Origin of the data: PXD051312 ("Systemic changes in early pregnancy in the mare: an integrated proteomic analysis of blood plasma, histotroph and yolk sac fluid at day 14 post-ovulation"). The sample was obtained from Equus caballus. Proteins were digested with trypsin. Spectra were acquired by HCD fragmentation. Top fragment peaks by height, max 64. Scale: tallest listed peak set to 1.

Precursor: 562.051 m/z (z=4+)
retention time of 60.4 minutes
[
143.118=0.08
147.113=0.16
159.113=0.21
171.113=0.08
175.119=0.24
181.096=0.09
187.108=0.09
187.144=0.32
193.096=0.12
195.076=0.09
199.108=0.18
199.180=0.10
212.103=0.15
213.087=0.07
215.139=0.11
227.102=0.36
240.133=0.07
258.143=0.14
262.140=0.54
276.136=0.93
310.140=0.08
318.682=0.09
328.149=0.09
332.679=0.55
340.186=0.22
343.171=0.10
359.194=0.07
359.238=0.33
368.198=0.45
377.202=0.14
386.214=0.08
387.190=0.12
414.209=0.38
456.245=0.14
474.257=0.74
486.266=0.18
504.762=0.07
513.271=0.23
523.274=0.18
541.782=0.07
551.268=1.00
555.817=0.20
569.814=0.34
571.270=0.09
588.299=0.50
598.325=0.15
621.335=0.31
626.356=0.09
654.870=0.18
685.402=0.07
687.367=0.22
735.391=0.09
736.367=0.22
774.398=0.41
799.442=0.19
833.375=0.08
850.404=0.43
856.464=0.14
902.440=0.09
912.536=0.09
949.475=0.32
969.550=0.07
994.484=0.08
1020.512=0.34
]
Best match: TREVKANPELLGYSVNPTEK [0.99]
Modifications: none
Calculated mass: 2244.1750 Da
Share of listed intensity explained: 31%
Bond coverage: 13 of 19
Protein's organism: Equus caballus
Stretches of unproven order: T1-V4, K5-A6, P8-E9, T18-E19
What each peak is:
* 147.113 = y1
* 377.202 = y3
* 474.257 = y4
* 588.299 = y5
* 687.367 = y6
* 774.398 = y7
* 994.484 = y9
* 486.266 = b4
* 685.402 = b6
* 799.442 = b7
* 513.271 = b9++
* 569.814 = b10++
* 626.356 = b11++
* 654.870 = b12++
* 258.143 = y2-H2O
* 359.194 = y3-H2O
* 456.245 = y4-H2O
* 571.270 = y5-NH3
* 504.762 = b9-NH3++
* 310.140 = int PTE-H2O
* 328.149 = int PTE
* 340.186 = int PEL
Likely interfering peptide: RGEAHLAVNDFDLAR [z=3] - y1 175.119, b3 343.171, y3 359.238, b4 414.209, b5 551.268, y5 621.335, b7 735.391, y6 736.367, y7 850.404, y8 949.475, y9 1020.512